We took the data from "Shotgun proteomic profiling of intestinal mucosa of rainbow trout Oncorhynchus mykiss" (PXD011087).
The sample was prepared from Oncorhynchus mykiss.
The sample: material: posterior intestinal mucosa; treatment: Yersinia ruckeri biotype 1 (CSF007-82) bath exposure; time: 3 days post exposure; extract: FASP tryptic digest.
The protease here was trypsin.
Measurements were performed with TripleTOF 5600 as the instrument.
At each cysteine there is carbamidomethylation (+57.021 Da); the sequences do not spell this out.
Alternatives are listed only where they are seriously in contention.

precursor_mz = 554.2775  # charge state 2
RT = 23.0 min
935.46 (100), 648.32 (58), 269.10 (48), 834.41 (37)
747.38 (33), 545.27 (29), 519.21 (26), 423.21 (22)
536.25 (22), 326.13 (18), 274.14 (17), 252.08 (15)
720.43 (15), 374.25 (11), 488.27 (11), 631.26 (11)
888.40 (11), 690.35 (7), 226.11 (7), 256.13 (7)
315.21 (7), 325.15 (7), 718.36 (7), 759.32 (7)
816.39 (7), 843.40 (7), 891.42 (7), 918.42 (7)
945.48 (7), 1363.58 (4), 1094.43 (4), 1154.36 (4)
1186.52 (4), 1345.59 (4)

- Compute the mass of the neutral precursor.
  Computed: 1106.540 Da. Method: (m/z − 1.00728) × 2.

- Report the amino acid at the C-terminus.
  Lysine, written K.

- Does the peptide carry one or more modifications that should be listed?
  None to report.

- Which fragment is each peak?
  256.13 is b3-H2O, 274.14 is b3, 488.27 is y4, 545.27 is precursor-H2O 2+, 648.32 is y5, 747.38 is y6, 816.39 is y7-H2O, 834.41 is y7, 918.42 is y8-NH3, 935.46 is y8

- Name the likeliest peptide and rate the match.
  TATSVCNNLK
Confidence in the match: confident

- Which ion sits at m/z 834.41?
  That peak, m/z 834.41, is y7: the last 7 residues (SVCNNLK), charge 1+.